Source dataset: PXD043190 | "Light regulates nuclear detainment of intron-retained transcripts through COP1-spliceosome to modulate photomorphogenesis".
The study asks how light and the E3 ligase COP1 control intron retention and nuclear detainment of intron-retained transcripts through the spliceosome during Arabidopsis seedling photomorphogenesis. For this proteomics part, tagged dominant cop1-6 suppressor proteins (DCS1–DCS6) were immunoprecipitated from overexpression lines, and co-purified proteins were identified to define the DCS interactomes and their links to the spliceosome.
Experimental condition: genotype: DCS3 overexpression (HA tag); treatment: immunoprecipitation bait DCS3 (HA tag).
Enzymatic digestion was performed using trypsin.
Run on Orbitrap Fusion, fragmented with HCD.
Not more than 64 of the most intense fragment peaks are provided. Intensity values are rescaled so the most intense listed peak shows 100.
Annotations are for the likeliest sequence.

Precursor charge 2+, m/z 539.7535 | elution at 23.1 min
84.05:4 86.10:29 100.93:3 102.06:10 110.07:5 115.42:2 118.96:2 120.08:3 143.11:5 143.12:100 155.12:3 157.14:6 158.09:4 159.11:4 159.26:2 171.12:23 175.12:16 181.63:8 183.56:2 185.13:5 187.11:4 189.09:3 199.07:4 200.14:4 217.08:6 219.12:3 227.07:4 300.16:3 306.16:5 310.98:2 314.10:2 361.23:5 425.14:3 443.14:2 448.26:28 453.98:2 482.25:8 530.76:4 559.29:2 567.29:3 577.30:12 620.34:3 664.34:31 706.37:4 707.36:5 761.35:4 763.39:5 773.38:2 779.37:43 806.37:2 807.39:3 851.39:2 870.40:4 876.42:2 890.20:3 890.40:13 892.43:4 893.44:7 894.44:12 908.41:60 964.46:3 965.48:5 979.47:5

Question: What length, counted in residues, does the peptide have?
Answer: Residue count: 10.

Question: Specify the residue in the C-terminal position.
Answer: That is arginine (R).

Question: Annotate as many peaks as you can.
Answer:
84.05	E-H2O immonium
86.10	L/I immonium
102.06	E immonium
143.12	a2
158.09	y1-NH3
159.11	internal SV-CO
171.12	b2
175.12	y1
187.11	internal SV
189.09	internal SE-CO
199.07	internal SE-H2O
217.08	internal SE
300.16	b3
361.23	y3
448.26	y4
530.76	precursor-H2O++
559.29	y5-H2O
577.30	y5
664.34	y6
761.35	y7-H2O
779.37	y7
890.40	y8-H2O
908.41	y8

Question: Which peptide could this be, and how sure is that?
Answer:
  GIEDSESSVR	99%

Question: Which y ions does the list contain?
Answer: y1, y3, y4, y5, y6, y7 and y8.